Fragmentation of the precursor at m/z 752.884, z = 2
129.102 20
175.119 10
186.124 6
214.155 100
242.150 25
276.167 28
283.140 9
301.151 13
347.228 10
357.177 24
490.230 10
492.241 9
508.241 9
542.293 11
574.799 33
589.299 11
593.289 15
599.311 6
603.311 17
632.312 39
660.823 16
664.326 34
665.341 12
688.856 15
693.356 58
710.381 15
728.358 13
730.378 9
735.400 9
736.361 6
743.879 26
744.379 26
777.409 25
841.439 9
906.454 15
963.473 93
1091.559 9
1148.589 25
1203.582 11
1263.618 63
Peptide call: [Carbamidomethyl]-AIDGKGEIATSETR
Est. probability: 0.80
Other candidates: something unlisted, probability 0.20
Ion assignments: 175.119 -> y1; 276.167 -> y2; 492.241 -> y4; 593.289 -> y5; 664.326 -> y6; 777.409 -> y7; 906.454 -> y8; 963.473 -> y9; 1091.559 -> y10; 1148.589 -> y11; 574.799 -> y11^2; 1263.618 -> y12; 632.312 -> y12^2; 688.856 -> y13^2; 242.150 -> b2; 357.177 -> b3; 542.293 -> b5; 599.311 -> b6; 728.358 -> b7; 841.439 -> b8; 214.155 -> a2; 743.879 -> parent-18^2; 186.124 -> internal GK; 301.151 -> internal DGK; 744.379 -> parent-18^2 M+1

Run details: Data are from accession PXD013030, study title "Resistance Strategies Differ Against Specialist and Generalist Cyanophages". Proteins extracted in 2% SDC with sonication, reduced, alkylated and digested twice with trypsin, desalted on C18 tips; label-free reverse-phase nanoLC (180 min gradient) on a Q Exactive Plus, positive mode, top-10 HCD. Sample details: organism: Synechococcus; treatment: cyanophage infection. Proteins were subjected to digestion with trypsin. Fragmentation used: HCD.